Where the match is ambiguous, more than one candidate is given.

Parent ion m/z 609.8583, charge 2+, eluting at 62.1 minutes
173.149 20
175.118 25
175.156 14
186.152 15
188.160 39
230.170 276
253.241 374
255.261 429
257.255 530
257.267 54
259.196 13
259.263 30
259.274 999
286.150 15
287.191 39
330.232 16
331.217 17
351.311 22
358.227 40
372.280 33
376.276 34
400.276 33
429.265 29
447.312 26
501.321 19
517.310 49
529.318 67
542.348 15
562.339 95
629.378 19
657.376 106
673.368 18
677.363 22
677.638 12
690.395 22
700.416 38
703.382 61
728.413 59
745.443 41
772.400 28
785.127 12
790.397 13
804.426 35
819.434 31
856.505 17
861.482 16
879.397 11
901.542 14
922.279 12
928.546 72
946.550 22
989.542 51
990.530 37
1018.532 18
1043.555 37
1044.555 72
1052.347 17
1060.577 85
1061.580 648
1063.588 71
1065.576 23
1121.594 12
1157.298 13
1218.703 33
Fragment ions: 376.276 is y1 +K[TMT6plex] | 447.312 is y2 +A | 562.339 is y3 +D | 690.395 is y4 +Q | 819.434 is y5 +E | 400.276 is b2 +[TMT6plex]-LG | 529.318 is b3 +E | 657.376 is b4 +Q | 772.400 is b5 +D | 673.368 is y4-NH3 | 372.280 is a2 | 501.321 is a3 | 629.378 is a4 | 1218.703 is parent | 230.170 is tag ion
Peptide: [TMT6plex]-LGEQDAK[TMT6plex]
Match confidence: 35%
Close rivals: [TMT6plex]-GLEQDAK[TMT6plex] (25%); [TMT6plex]-GLEQAK[TMT6plex]D (5%)
The fragments do not clearly separate these candidates.

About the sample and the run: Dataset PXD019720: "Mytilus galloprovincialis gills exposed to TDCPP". Material from Mytilus galloprovincialis was analysed. The sample: run type: fraction series; material: gills; mixed conditions: control, solvent control (acetone) and TDCPP 10 µg/L at 7 and 28 days; extract: high pH reversed-phase peptide fraction; fraction: fraction 3. Protease: trypsin. Recorded on LTQ Orbitrap Elite.